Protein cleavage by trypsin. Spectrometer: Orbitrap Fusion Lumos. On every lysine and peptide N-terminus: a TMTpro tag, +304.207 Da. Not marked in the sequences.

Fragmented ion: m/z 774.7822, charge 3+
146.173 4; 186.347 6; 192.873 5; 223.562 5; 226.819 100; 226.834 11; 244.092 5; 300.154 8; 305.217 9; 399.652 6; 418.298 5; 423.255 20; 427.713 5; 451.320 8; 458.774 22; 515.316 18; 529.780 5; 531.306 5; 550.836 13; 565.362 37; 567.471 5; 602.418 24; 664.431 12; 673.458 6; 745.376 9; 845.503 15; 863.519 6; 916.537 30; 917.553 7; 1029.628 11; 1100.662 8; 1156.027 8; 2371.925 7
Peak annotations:
- 244.092: internal AGD
- 300.154: internal DAI
- 305.217: cleaved tag
- 418.298: b1
- 451.320: y1
- 565.362: y2
- 602.418: b3
- 664.431: y3
- 673.458: b4
- 845.503: b6
- 863.519: y5
- 916.537: b7
- 1029.628: b8
- 1100.662: b9
Candidates, best first:
* LAIAGDAIAIDMAQVNK | almost certain
PTMs: only the fixed ones
Calculated mass: 2321.3274 Da
Mass error: -1.1 ppm
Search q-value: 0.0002
Precursor neutral mass: 2321.325 Da
Order not shown by the fragments: A2-I3, G5-D6, I10-M12, A13-Q14